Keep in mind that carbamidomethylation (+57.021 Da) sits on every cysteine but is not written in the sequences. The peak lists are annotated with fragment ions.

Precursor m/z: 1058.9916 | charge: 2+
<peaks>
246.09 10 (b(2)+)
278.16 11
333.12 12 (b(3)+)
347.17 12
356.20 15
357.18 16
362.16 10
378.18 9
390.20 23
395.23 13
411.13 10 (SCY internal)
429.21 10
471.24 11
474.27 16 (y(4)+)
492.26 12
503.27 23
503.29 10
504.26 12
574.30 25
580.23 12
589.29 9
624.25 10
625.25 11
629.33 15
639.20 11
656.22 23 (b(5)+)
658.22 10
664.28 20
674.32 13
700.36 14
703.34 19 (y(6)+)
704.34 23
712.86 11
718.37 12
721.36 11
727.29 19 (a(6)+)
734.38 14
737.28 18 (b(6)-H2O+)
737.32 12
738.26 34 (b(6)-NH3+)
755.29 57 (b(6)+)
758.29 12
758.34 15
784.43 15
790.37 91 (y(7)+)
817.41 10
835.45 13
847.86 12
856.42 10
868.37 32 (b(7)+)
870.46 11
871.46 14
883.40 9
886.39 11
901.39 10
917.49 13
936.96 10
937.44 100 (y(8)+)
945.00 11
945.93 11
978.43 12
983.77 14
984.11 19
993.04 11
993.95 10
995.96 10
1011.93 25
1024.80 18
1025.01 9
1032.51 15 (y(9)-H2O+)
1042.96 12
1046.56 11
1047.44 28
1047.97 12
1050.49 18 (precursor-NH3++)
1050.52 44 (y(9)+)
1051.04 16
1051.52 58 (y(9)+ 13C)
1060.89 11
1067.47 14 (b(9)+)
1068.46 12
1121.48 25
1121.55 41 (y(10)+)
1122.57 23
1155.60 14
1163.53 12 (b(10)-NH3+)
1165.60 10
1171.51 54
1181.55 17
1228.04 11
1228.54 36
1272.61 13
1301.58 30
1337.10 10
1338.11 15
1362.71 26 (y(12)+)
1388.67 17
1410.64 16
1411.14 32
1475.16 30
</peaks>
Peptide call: MNSCYVLQALFSNDDAIR
ID confidence: 0.99
Calculated mass: 2115.9718 Da | Matched intensity: 36% | Bonds covered: 11 of 17

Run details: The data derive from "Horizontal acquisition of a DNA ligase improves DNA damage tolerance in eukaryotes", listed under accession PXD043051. organism=Adineta vaga. Sample conditions: material: whole animal soluble protein extract. Proteins were proteolysed with trypsin. MS/MS acquired on timsTOF Pro.